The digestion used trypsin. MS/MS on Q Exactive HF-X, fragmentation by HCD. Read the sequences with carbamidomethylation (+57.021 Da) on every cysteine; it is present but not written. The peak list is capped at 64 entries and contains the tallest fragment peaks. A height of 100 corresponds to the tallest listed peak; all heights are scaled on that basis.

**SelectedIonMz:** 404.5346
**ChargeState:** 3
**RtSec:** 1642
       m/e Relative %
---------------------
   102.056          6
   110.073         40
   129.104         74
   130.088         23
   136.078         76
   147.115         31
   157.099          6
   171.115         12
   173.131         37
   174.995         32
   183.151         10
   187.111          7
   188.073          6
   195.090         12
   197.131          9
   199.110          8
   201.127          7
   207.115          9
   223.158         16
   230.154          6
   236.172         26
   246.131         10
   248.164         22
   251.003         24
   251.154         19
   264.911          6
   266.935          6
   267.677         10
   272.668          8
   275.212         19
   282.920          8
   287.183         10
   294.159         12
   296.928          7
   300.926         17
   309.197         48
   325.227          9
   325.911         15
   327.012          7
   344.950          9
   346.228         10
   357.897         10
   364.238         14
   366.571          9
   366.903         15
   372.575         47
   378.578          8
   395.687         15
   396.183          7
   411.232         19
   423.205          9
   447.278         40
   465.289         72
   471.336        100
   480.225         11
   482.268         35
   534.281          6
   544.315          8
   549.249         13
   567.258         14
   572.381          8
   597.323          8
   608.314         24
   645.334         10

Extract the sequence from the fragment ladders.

Precursor neutral mass is 1210.582 Da (m/z 404.5346, charge state 3+).

The y ladder begins at 19.018 (water plus a proton) and is read from the C-terminus:
y1 147.115: +128.097 = K
y2 248.164: +101.049 = T
y3 411.232: +163.068 = Y
y4 482.268: +71.036 = A
y5 645.334: +163.066 = Y
Remaining mass between the last y ion and MH+: 566.26 = a gap that this step does not resolve

With a proton (1.007) as the starting point, the b ladder from the N-terminus reads:
b2 195.090: +194.083 = a gap, perhaps G + H
b3 294.159: +99.069 = V
b4 423.205: +129.046 = E
b5 480.225: +57.020 = G
b6 567.258: +87.033 = S

Partial sequence: [194.083]VEGSYAYTK.

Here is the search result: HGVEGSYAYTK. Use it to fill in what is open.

Gap 194.083 -> HG (194.080)
Calculated mass 1210.562 Da; observed 1210.582 Da.

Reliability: 99%
Assigned peaks: 147.115 [y_1], 248.164 [y_2], 411.232 [y_3], 482.268 [y_4], 645.334 [y_5], 195.090 [b_2], 294.159 [b_3], 423.205 [b_4], 480.225 [b_5], 567.258 [b_6], 129.104 [y_1-H2O], 130.088 [y_1-NH3], 230.154 [y_2-H2O], 549.249 [b_6-H2O], 102.056 [E immonium], 110.073 [H immonium], 136.078 [Y immonium]